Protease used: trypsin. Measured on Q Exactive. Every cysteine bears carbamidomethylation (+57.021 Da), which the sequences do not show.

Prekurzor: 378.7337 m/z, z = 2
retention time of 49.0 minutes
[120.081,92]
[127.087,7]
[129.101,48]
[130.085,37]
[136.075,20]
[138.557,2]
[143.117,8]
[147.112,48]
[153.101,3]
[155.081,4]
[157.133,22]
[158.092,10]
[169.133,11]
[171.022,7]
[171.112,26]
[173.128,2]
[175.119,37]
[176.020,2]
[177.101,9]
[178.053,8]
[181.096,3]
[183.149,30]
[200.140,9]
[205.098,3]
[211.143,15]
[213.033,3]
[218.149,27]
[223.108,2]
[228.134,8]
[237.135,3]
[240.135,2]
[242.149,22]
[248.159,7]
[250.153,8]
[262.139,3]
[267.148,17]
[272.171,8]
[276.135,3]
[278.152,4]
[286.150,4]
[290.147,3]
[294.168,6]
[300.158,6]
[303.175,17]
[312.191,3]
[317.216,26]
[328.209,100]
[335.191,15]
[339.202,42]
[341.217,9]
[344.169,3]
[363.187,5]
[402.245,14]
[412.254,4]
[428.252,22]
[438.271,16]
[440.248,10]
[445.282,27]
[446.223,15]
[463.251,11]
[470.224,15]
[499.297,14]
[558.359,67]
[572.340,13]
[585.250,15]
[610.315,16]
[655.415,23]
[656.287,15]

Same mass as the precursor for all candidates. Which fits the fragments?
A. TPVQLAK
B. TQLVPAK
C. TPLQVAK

It's C: TPLQVAK. Match counts for b and y ions: 5 for A, 4 for B and 8 for C.

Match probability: 99%
Annotated peaks:
| m/z | ion |
|---|---|
| 328.21 | y_6^2 |
| 558.36 | y_5 |
| 129.10 | y_1-H2O |
| 147.11 | y_1 |
| 339.20 | int(PLQ) |
| 130.09 | y_1-NH3 |
| 218.15 | y_2 |
| 171.11 | a_2 |
| 317.22 | y_3 |
| 655.42 | y_6 |
| 428.25 | y_4-NH3 |
| 438.27 | int(PLQV) |
| 440.25 | b_4 |
| 200.14 | y_2-H2O |
| 341.22 | int(LQV) |
| 412.25 | a_4 |
| 181.10 | b_2-H2O |
| 312.19 | b_3 |